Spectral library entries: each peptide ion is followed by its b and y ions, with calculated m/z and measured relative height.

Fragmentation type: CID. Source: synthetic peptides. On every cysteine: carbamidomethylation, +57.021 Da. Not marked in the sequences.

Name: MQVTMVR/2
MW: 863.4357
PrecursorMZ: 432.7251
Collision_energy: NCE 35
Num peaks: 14
175.119 2 y1+
253.641 1 y4++
260.106 48 b2+
274.187 3 y2+
303.176 1 y5++
359.175 18 b3+
367.205 5 y6++
405.228 5 y3+
460.222 2 b4+
506.276 36 y4+
591.263 1 b5+
605.344 100 y5+
690.331 2 b6+
733.403 10 y6+

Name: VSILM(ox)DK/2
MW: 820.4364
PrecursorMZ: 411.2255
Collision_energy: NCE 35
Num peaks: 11
147.113 1 y1+
187.108 30 b2+
262.140 3 y2+
300.192 5 b3+
318.175 15 y5++
361.691 3 y6++
522.259 51 y4+
560.311 2 b5+
635.343 100 y5+
675.338 2 b6+
722.375 40 y6+

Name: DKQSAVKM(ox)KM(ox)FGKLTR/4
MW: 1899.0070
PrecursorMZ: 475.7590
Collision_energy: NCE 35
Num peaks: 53
173.120 1 y4+++
175.119 10 y1+
192.127 1 y5+++
195.129 4 y3++
230.114 2 b4++
241.150 1 y6+++
244.129 13 b2+
253.145 1 b7+++
259.176 3 y4++
265.632 1 b5++
276.167 8 y2+
290.162 1 y7+++
302.157 3 b8+++
315.166 2 b6++
332.860 1 y8+++
361.221 5 y6++
372.188 9 b3+
379.214 5 b7++
381.872 23 y9+++
389.251 27 y3+
424.570 24 y10+++
434.739 30 y7++
442.890 100 b11+++
457.593 64 y11+++
459.220 23 b4+
461.897 34 b12+++
498.787 27 y8++
504.595 30 b13+++
516.779 12 b9++
517.346 14 y4+
530.257 16 b5+
542.290 14 b14+++
552.969 93 y14+++
572.304 35 y9++
574.367 18 y5+
575.972 9 b15+++
590.297 10 b10++
595.667 9 y15+++
629.325 15 b6+
636.352 23 y10++
663.831 2 b11++
685.886 9 y11++
692.342 3 b12++
721.405 10 y12++
721.436 10 y6+
756.389 3 b13++
757.420 4 b7+
863.455 1 b15++
868.471 1 y7+
892.997 1 y15++
904.456 1 b8+
996.566 1 y8+
1143.601 1 y9+

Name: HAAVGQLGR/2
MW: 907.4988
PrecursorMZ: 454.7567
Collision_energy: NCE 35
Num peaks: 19
175.119 10 y1+
190.108 1 b4++
209.103 64 b2+
232.140 2 y2+
237.145 1 y4++
280.140 15 b3+
315.190 1 y6++
345.224 4 y3+
379.209 26 b4+
386.227 2 y8++
436.230 18 b5+
473.283 4 y4+
530.305 44 y5+
564.289 2 b6+
629.373 36 y6+
677.373 2 b7+
700.410 100 y7+
734.394 7 b8+
771.447 33 y8+

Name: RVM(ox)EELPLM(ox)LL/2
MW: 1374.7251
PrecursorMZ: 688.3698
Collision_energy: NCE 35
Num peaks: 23
245.186 6 y2+
256.177 1 b2+
331.152 1 b5++
392.221 5 y3+
403.212 1 b3+
436.221 1 b7++
492.763 2 b8++
505.305 1 y4+
532.255 1 b4+
566.280 57 b9++
602.358 58 y5+
622.823 100 b10++
661.297 5 b5+
715.442 5 y6+
774.381 62 b6+
844.485 1 y7+
871.434 1 b7+
973.527 1 y8+
984.518 9 b8+
1120.563 1 y9+
1131.554 19 b9+
1219.631 1 y10+
1244.638 1 b10+

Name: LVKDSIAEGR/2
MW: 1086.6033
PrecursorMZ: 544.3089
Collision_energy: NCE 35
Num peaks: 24
175.119 1 y1+
213.160 3 b2+
232.140 11 y2+
272.160 1 b5++
273.156 1 y5++
328.703 1 b6++
341.255 2 b3+
361.183 4 y3+
364.221 1 b7++
374.185 1 y7++
428.742 1 b8++
432.220 14 y4+
438.233 100 y8++
456.282 13 b4+
457.253 2 b9++
487.767 16 y9++
632.336 23 y6+
656.398 6 b6+
727.435 2 b7+
747.363 51 y7+
856.477 8 b8+
875.458 25 y8+
913.499 1 b9+
974.527 1 y9+

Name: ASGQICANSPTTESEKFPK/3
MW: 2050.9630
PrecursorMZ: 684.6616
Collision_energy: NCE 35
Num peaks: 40
196.121 1 y3++
216.098 1 b3+
244.166 1 y2+
260.168 1 y4++
344.156 3 b4+
368.205 1 y6++
391.234 1 y3+
432.727 1 y7++
457.241 5 b5+
483.251 1 y8++
519.329 1 y4+
533.774 1 y9++
582.301 5 y10++
617.271 3 b6+
625.817 4 y11++
648.372 3 y5+
688.308 1 b7+
718.357 21 y13++
735.404 1 y6+
798.372 100 y14++
802.351 1 b8+
831.375 1 b16++
854.914 60 y15++
864.446 1 y7+
889.383 1 b9+
904.910 1 b17++
918.943 6 y16++
953.436 1 b18++
965.494 1 y8+
990.970 2 y18++
1066.542 1 y9+
1087.484 1 b11+
1163.594 1 y10+
1188.531 1 b12+
1250.626 1 y11+
1317.574 1 b13+
1364.669 1 y12+
1404.606 1 b14+
1435.706 1 y13+
1533.649 1 b15+

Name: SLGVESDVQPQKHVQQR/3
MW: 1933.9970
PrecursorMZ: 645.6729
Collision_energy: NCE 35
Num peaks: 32
201.123 4 b2+
258.145 5 b3+
303.178 1 y2+
334.185 1 y5++
357.213 3 b4+
398.233 1 y6++
431.236 1 y3+
462.262 1 y7++
486.256 3 b5+
510.789 8 y8++
530.305 2 y4+
573.288 3 b6+
574.818 3 y9++
624.352 11 y10++
667.363 3 y5+
688.315 1 b7+
703.357 1 b13++
725.381 27 y12++
787.383 2 b8+
789.903 68 y13++
795.458 1 y6+
816.921 1 b15++
839.437 9 y14++
867.948 100 y15++
880.950 1 b16++
915.442 1 b9+
924.490 1 y16++
1012.495 1 b10+
1020.570 2 y8+
1148.628 1 y9+
1247.697 1 y10+
1268.648 1 b12+

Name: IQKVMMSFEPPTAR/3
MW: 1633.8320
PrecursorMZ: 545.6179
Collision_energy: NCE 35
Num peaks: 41
174.106 1 y3++
175.119 6 y1+
222.632 9 y4++
235.160 6 b4++
242.150 11 b2+
246.156 4 y2+
271.158 100 y5++
335.680 4 y6++
347.204 7 y3+
366.201 5 b6++
370.245 4 b3+
409.214 8 y7++
409.717 6 b7++
444.257 47 y4+
452.730 7 y8++
469.313 19 b4+
483.251 22 b8++
518.250 17 y9++
541.309 69 y5+
547.772 1 b9++
583.770 3 y10++
596.299 16 b10++
600.354 10 b5+
633.305 3 y11++
644.825 4 b11++
670.352 38 y6+
695.349 3 b12++
697.352 28 y12++
730.867 3 b13++
731.394 16 b6+
761.381 15 y13++
817.420 9 y7+
818.426 15 b7+
904.452 6 y8+
965.495 11 b8+
1035.493 1 y9+
1094.537 31 b9+
1166.533 1 y10+
1191.590 1 b10+
1265.602 1 y11+
1288.643 1 b11+

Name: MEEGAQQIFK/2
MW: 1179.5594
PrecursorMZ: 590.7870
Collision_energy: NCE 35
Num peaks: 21
261.090 38 b2+
294.181 19 y2+
332.195 1 y5++
367.713 1 y6++
390.133 19 b3+
396.224 1 y7++
407.265 10 y3+
447.154 3 b4+
460.745 7 y8++
518.192 9 b5+
525.267 6 y9++
535.324 18 y4+
646.250 8 b6+
663.382 24 y5+
734.420 11 y6+
774.309 7 b7+
791.441 56 y7+
887.393 18 b8+
920.484 100 y8+
1034.461 15 b9+
1049.526 12 y9+